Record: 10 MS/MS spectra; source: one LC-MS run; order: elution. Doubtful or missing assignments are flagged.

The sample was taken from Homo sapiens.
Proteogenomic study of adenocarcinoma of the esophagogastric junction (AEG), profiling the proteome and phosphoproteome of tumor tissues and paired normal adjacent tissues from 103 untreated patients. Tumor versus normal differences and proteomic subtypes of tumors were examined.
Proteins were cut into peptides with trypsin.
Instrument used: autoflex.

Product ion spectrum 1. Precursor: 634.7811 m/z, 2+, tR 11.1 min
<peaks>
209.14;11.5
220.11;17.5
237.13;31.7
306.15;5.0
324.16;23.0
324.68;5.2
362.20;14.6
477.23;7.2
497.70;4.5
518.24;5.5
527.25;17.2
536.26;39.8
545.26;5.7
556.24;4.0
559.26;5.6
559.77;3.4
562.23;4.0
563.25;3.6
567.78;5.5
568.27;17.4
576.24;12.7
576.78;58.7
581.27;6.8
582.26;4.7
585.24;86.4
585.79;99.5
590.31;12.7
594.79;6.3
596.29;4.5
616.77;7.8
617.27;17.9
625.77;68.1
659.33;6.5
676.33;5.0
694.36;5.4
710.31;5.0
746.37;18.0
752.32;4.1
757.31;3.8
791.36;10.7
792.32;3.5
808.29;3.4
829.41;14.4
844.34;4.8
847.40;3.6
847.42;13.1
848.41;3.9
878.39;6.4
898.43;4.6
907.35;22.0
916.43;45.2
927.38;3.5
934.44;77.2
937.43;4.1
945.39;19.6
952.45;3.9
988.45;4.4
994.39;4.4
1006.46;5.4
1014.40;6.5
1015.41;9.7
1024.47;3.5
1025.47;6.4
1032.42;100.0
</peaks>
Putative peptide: VHSTSS[Phospho]LDSQK (95%)
Formula: C48H82N15O23P | Calculated mass: 1267.5446 Da | Intensity explained: 68% | Bonds covered: 9 of 10 | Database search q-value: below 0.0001 | From protein: Spatacsin (SPG11, Q96JI7) | Protein positions: 1953-1963 | Organism: Homo sapiens
Assigned peaks:
- y3+, 362.20
- y4+, 477.23
- y5+, 590.31
- y6+, 757.31
- y7+, 844.34
- y8+, 945.39
- y9+, 1032.42
- y10++, 585.24
- b2+, 237.13
- b3+, 324.16
- b7+, 792.32
- b8+, 907.35
- b9+, 994.39
- b9++, 497.70
- y6-H3PO4+, 659.33
- y7-H3PO4+, 746.37
- y8-H3PO4+, 847.42
- y8-H2O+, 927.38
- y9-H3PO4+, 934.44
- y9-H2O+, 1014.40
- y10-H3PO4++, 536.26
- y10-H2O++, 576.24
- b3-H2O+, 306.15
- b6-H3PO4+, 581.27
- b7-H3PO4+, 694.36
- b10-H3PO4+, 1024.47
- a2+, 209.14
- precursor-H3PO4++, 585.79
- precursor-H2O++, 625.77

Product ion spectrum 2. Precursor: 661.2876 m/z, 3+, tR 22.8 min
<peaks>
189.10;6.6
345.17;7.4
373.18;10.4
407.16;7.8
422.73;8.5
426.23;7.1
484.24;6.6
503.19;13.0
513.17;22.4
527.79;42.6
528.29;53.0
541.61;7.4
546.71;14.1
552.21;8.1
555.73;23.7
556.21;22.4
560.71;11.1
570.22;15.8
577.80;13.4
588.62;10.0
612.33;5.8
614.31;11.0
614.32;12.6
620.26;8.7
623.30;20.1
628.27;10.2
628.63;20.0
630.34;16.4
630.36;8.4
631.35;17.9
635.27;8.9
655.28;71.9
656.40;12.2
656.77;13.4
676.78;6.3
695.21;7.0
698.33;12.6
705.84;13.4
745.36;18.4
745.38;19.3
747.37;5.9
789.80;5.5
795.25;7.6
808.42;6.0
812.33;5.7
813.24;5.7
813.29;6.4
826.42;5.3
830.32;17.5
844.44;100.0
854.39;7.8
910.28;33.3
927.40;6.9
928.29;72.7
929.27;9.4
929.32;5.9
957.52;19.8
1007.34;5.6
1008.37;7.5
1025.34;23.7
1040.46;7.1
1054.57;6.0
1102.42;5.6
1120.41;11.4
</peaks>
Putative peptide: ESEKS[Phospho]DGDPIVDPEKEK (85%)
Formula: C79H129N20O37P | Calculated mass: 1980.8565 Da | Intensity explained: 60% | Bonds covered: 6 of 16 | From protein: SWI/SNF complex subunit SMARCC2 (SMARCC2, Q8TAQ2) | Protein positions: 809-825 | Organism: Homo sapiens
Assigned peaks:
- y5+, 630.34
- y6+, 745.36
- y7+, 844.44
- y7++, 422.73
- y8+, 957.52
- y9+, 1054.57
- y9++, 527.79
- b8+, 928.29
- b9+, 1025.34
- b9++, 513.17
- b14++, 789.80
- y5-H2O+, 612.33
- y7-H2O+, 826.42
- y13-H3PO4++, 705.84
- b7-H2O+, 795.25
- b8-H3PO4+, 830.32
- b8-H2O+, 910.28
- b9-H2O+, 1007.34
- b10-H3PO4+, 1040.46
- b10-H2O+, 1120.41
- b10-H2O++, 560.71
- precursor-H3PO4+++, 628.63
- precursor-H2O+++, 655.28
- int. SEK, 345.17
- y9++ isotope, 528.29

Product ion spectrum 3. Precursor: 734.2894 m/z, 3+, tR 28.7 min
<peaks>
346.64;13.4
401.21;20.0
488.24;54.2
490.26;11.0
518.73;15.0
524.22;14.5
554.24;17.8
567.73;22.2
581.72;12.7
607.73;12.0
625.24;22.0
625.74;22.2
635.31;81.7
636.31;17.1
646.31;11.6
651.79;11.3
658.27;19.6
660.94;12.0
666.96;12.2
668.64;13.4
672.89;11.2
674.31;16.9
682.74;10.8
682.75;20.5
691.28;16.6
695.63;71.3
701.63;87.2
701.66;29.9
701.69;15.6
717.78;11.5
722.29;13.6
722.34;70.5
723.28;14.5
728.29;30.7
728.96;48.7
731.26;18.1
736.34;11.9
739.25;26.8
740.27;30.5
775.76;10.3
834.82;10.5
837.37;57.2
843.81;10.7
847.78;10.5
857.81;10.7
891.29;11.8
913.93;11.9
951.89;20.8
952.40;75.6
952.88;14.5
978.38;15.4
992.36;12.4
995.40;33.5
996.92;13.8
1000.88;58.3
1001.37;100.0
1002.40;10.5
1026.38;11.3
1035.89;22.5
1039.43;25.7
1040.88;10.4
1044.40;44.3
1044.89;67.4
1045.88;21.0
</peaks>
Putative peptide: LSSSDRYS[Phospho]DASDDSFSEPR (80%); or LSSS[Phospho]DRYSDASDDSFSEPR (10%); or LSS[Phospho]SDRYSDASDDSFSEPR (5%)
From protein: CTP synthase 2 (CTPS2, Q9NRF8) | Protein positions: 561-579 | Organism: Homo sapiens
Assigned peaks for the first candidate:
- y3+, 401.21
- y4+, 488.24
- y5+, 635.31
- y6+, 722.34
- y7+, 837.37
- y8+, 952.40
- y9+, 1039.43
- y17++, 1000.88
- y18++, 1044.40
- b6+, 646.31
- b10++, 581.72
- b11++, 625.24
- b12++, 682.75
- b13++, 740.27
- y17-H3PO4++, 951.89
- y17-NH3++, 992.36
- y18-H3PO4++, 995.40
- y18-NH3++, 1035.89
- b13-H3PO4++, 691.28
- b13-H2O++, 731.26
- precursor-H3PO4+++, 701.63
- precursor-H2O+++, 728.29
- y17++ isotope, 1001.37
- y18++ isotope, 1044.89

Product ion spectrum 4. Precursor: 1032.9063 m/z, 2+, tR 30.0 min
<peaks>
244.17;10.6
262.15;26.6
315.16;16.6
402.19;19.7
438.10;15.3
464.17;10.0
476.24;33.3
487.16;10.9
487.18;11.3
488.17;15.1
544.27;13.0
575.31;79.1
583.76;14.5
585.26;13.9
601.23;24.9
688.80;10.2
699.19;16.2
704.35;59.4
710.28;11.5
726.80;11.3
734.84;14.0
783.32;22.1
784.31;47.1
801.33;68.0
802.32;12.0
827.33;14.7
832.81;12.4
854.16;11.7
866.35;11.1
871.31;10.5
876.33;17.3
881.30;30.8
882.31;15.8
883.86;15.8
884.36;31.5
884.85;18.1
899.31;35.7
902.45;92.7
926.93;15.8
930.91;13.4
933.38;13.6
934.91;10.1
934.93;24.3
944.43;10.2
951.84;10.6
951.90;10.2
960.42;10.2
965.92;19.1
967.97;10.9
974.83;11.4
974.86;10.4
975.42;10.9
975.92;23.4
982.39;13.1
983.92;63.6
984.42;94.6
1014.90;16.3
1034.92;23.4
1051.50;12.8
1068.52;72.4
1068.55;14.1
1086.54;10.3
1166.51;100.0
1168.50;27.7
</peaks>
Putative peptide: TVNSGGS[Phospho]SEPS[Phospho]PTEVDVSR (60%); or TVNSGGSS[Phospho]EPS[Phospho]PTEVDVSR (25%); or TVNS[Phospho]GGSSEPS[Phospho]PTEVDVSR (15%)
From protein: F-box only protein 38 (FBXO38, Q6PIJ6) | Protein positions: 730-748 | Organism: Homo sapiens
Assigned peaks for the first candidate:
- y2+, 262.15
- y4+, 476.24
- y5+, 575.31
- y6+, 704.35
- y8+, 902.45
- y10+, 1166.51
- y10++, 583.76
- y18++, 982.39
- b3+, 315.16
- b4+, 402.19
- b9+, 899.31
- y10-H3PO4+, 1068.52
- y15-H3PO4++, 783.32
- y17-H3PO4++, 883.86
- y18-H3PO4++, 933.38
- b7-H3PO4+, 585.26
- b9-H3PO4+, 801.33
- b9-H2O+, 881.30
- a9+, 871.31
- precursor-H3PO4++, 983.92
- y17-H3PO4++ isotope, 884.36
- precursor-H3PO4++ isotope, 984.42

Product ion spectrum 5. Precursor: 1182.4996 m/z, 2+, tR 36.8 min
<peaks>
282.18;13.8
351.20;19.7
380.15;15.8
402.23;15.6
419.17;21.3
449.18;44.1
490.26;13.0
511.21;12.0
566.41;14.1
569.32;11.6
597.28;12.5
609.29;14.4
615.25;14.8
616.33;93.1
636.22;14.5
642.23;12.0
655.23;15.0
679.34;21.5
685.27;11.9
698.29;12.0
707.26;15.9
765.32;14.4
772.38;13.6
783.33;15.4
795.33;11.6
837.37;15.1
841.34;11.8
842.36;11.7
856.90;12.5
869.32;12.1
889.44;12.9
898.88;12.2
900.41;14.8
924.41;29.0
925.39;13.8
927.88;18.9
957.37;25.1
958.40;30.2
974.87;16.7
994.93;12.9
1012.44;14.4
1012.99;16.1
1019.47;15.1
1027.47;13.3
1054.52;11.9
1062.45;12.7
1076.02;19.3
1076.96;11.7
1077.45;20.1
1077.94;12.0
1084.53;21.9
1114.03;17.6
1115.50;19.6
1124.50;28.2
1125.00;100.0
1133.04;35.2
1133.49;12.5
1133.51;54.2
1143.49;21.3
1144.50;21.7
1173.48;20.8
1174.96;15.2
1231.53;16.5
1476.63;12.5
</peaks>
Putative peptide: LPAS[Phospho]PSGSEDLSSVSSS[Phospho]PTSSPK (75%)
Assigned peaks:
- y6+, 616.33
- y7+, 783.33
- y9+, 957.37
- y11+, 1143.49
- y19++, 958.40
- b3+, 282.18
- b4+, 449.18
- y7-H2O+, 765.32
- y8-H3PO4+, 772.38
- y22-H3PO4++, 1076.96
- b4-H3PO4+, 351.20
- b6-H2O+, 615.25
- b8-H3PO4+, 679.34
- b15-H2O+, 1476.63
- precursor-H3PO4++, 1133.51
- precursor-H2O++, 1173.48
- y11+ isotope, 1144.50

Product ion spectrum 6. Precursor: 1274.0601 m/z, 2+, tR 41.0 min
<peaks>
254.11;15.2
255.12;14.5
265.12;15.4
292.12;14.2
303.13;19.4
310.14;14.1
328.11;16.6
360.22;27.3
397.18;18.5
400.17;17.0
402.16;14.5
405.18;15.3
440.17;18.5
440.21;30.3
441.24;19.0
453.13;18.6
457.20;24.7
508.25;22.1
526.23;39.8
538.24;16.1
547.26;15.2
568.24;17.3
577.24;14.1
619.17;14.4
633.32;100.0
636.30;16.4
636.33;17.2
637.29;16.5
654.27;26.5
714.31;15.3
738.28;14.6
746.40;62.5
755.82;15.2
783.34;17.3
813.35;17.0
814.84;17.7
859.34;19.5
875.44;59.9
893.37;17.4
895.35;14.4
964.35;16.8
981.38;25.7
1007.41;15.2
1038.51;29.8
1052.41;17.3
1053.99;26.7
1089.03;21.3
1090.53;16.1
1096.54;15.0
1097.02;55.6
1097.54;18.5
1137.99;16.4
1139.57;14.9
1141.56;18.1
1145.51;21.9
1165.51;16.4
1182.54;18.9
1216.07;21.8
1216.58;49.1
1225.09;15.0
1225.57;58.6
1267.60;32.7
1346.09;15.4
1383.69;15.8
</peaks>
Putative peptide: QEPSSQGSQS[Phospho]ALQTYELGSENVK (50%); or QEPSSQGS[Phospho]QSALQTYELGSENVK (25%); or QEPSS[Phospho]QGSQSALQTYELGSENVK (5%)
From protein: Transmembrane protein 154 (TMEM154, Q6P9G4) | Protein positions: 108-130 | Organism: Homo sapiens
Assigned peaks for the first candidate:
- y3+, 360.22
- y6+, 633.32
- y7+, 746.40
- y8+, 875.44
- y9+, 1038.51
- y10+, 1139.57
- y11+, 1267.60
- y21++, 1145.51
- b7+, 714.31
- y21-H3PO4++, 1096.54
- b8-H2O+, 783.34
- b12-H3PO4+, 1182.54
- precursor-H3PO4++, 1225.09
- int. SSQ, 303.13
- int. PSSQG, 457.20

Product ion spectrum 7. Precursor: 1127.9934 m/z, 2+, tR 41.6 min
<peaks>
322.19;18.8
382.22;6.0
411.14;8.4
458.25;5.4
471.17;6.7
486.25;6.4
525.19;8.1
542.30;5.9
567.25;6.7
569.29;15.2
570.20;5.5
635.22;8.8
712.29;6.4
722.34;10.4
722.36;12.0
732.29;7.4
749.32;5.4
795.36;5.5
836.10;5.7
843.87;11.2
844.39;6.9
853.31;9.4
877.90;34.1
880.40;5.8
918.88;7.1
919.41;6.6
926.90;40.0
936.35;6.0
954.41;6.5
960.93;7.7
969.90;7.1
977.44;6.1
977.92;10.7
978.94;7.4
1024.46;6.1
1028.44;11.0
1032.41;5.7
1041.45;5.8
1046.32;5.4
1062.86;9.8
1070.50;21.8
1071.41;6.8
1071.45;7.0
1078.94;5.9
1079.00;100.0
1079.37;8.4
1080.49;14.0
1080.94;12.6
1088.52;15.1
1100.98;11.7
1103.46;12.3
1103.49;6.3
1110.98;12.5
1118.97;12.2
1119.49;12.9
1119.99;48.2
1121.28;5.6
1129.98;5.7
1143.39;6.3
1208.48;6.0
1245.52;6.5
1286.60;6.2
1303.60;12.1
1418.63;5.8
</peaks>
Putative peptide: LSTTPS[Phospho]PTSSLHEDGVEDFR (50%); or LSTTPSPTS[Phospho]SLHEDGVEDFR (30%)
Assigned peaks for the first candidate:
- y2+, 322.19
- y6+, 722.34
- y9+, 1103.46
- y11+, 1303.60
- y16++, 926.90
- y19++, 1071.45
- b13+, 1418.63
- y16-H3PO4++, 877.90
- y18-H3PO4++, 978.94
- b6-H3PO4+, 569.29
- precursor-H3PO4++, 1079.00
- precursor-H2O++, 1118.97
- precursor-NH3++, 1119.49

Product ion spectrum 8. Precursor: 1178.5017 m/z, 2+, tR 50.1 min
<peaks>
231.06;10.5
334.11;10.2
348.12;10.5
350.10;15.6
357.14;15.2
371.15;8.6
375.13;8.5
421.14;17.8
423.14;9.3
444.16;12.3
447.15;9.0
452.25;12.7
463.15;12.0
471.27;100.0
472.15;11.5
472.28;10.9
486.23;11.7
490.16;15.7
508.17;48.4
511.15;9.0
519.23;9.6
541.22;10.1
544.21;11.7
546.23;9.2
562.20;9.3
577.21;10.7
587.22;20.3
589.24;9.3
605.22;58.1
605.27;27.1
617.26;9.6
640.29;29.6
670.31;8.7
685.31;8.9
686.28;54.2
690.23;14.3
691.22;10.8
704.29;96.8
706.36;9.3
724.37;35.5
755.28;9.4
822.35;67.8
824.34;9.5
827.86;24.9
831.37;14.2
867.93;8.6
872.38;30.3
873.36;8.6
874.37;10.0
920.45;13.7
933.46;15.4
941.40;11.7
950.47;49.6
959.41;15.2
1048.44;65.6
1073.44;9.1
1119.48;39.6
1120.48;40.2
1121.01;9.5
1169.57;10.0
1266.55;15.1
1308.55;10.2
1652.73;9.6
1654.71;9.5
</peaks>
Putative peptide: SAM[Oxidation]DSPVPASMFAPEPSS[Phospho]PGAAR (85%); or SAM[Oxidation]DSPVPASMFAPEPS[Phospho]SPGAAR (10%)
Formula: C96H151N26O37PS2 | Calculated mass: 2354.9912 Da | Intensity explained: 69% | Bonds covered: 11 of 22 | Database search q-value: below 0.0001 | From protein: GTP-binding protein 1 (GTPBP1, O00178) | Protein positions: 8-30 | Organism: Homo sapiens
Assigned peaks for the first candidate:
- y5+, 471.27
- y8+, 822.35
- y10+, 1048.44
- y11+, 1119.48
- y12+, 1266.55
- y16+, 1652.73
- b4+, 421.14
- b5+, 508.17
- b6+, 605.22
- b7+, 704.29
- b9+, 872.38
- b10+, 959.41
- b13+, 1308.55
- y8-H3PO4+, 724.37
- y10-H3PO4+, 950.47
- b4-CH4SO+, 357.14
- b5-H2O+, 490.16
- b6-CH4SO+, 541.22
- b6-H2O+, 587.22
- b7-CH4SO+, 640.29
- b7-H2O+, 686.28
- b10-H2O+, 941.40
- int. AM[Oxidation]D, 334.11
- int. M[Oxidation]DSP, 447.15
- int. PVPAS, 452.25
- int. PASMFA, 605.27
- y11+ isotope, 1120.48

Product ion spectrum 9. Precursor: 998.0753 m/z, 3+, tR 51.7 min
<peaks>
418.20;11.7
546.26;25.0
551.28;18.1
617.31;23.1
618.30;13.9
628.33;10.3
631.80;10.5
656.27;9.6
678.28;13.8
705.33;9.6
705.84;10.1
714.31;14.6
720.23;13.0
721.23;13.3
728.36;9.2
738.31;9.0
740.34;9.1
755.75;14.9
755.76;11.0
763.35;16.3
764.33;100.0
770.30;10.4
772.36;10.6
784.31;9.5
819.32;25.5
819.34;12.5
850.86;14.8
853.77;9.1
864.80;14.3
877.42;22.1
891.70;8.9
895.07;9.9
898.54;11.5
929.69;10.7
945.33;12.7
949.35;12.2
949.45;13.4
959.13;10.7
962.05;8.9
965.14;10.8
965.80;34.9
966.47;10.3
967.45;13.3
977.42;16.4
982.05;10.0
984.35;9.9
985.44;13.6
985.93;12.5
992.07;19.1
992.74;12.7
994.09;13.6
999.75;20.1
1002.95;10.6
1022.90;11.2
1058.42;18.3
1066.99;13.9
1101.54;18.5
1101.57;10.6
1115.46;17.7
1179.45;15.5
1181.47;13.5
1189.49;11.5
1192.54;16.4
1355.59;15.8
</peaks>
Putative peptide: QEPLGS[Phospho]DSEGVNC[Carbamidomethyl]LAYDEAIM[Oxidation]AQQDR (55%); or QEPLGSDS[Phospho]EGVNC[Carbamidomethyl]LAYDEAIM[Oxidation]AQQDR (30%)
From protein: Ubiquitin thioesterase OTUB1 (OTUB1, Q96FW1) | Protein positions: 11-36 | Organism: Homo sapiens
Assigned peaks for the first candidate:
- y3+, 418.20
- y4+, 546.26
- y5+, 617.31
- y6+, 764.33
- y7+, 877.42
- y10+, 1192.54
- y11+, 1355.59
- y17++, 985.44
- b11+, 1179.45
- precursor-H2O+++, 992.07

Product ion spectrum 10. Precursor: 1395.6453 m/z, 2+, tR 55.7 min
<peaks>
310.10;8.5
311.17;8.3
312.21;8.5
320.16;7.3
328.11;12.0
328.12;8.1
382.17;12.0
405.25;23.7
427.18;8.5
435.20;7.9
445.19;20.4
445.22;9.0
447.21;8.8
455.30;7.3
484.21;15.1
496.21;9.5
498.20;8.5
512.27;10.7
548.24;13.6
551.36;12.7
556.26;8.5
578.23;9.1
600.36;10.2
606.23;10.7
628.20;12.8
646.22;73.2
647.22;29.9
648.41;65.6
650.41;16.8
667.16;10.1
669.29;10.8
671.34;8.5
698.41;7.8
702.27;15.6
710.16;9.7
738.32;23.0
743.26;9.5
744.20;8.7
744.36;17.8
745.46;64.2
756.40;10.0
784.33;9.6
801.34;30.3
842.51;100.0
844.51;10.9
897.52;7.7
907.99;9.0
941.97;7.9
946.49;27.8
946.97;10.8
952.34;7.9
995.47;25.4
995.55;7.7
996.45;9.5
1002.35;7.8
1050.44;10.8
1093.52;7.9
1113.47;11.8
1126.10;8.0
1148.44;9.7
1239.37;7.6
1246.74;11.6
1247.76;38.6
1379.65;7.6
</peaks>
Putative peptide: ESEVC[Carbamidomethyl]PVPTNS[Phospho]PS[Phospho]PPPLPPPPPLPK (80%)
Assigned peaks:
- y5+, 551.36
- y6+, 648.41
- y7+, 745.46
- y8+, 842.51
- y12+, 1246.74
- y18++, 995.47
- y20++, 1093.52
- b4+, 445.19
- b6+, 702.27
- b7+, 801.34
- b10+, 1113.47
- y18-H3PO4++, 946.49
- b3-H2O+, 328.11
- b4-H2O+, 427.18
- int. PPPL, 405.25